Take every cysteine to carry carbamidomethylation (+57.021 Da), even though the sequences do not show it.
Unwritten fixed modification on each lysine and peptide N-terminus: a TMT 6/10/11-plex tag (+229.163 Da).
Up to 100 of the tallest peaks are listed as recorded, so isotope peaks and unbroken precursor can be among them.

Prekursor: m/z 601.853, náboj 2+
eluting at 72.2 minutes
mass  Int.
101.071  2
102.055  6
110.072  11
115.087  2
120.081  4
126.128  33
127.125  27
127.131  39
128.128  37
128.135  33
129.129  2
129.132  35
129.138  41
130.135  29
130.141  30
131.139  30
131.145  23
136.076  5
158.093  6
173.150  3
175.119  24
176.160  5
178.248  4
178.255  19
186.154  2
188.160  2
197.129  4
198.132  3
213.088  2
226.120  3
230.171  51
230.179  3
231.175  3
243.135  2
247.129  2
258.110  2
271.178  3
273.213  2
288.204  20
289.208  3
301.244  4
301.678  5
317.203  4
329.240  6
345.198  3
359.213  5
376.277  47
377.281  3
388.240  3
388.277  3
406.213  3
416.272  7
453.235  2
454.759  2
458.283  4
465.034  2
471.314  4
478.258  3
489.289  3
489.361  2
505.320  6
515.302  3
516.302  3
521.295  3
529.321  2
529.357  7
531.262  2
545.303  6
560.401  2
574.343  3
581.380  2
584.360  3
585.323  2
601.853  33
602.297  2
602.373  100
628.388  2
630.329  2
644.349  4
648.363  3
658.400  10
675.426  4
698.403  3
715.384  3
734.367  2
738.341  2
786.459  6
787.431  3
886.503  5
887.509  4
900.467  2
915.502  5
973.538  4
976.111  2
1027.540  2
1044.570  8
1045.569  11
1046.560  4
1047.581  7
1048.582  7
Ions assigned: y1+ +R at 175.119, y2+ +I at 288.204, y4+ +QE at 545.303, y6+ +LE at 787.431, y7+ +V at 886.503, b1+ +S at 317.203, b2+ +V at 416.272, b3+ +L at 529.357, b4+ +E at 658.400, b5+ +Q at 786.459, b6+ +E at 915.502, y1-NH3+ at 158.093, y2-NH3+ at 271.178, a2+ at 388.277, a6+ at 887.509, precursor++ at 601.853, imm. Q at 101.071, imm. E at 102.055, cleaved tag at 230.171, reporter ion at 126.128, reporter ion at 127.125, reporter ion at 127.131, reporter ion at 128.128, reporter ion at 128.135, reporter ion at 129.129, reporter ion at 129.132, reporter ion at 129.138, reporter ion at 130.135, reporter ion at 130.141, reporter ion at 131.139, reporter ion at 131.145, cleaved tag 13C at 231.175, y2+ 13C at 289.208
Candidate: SVLEQEIR (prob. 99%)
PTMs: only the fixed ones
Elemental formula: C49[13C]4H92N13[15N]O17
Theoretical neutral mass: 1201.6869 Da
Share of listed intensity explained: 59%
Cleavages seen: 7 of 7
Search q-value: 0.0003
Protein's organism: Desulfitobacterium hafniense
Precursor neutral mass: 1201.691 Da
Residues the ladder does not order: none

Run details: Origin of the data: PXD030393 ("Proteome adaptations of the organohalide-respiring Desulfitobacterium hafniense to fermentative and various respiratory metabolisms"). The material is from Desulfitobacterium hafniense DCB-2. Sample conditions: strain: DCB-2; material: cells; extract: OFF-Gel peptide fraction; fraction: 01. Proteolysis was carried out with trypsin. Which instrument and fragmentation? Orbitrap Fusion Lumos and HCD.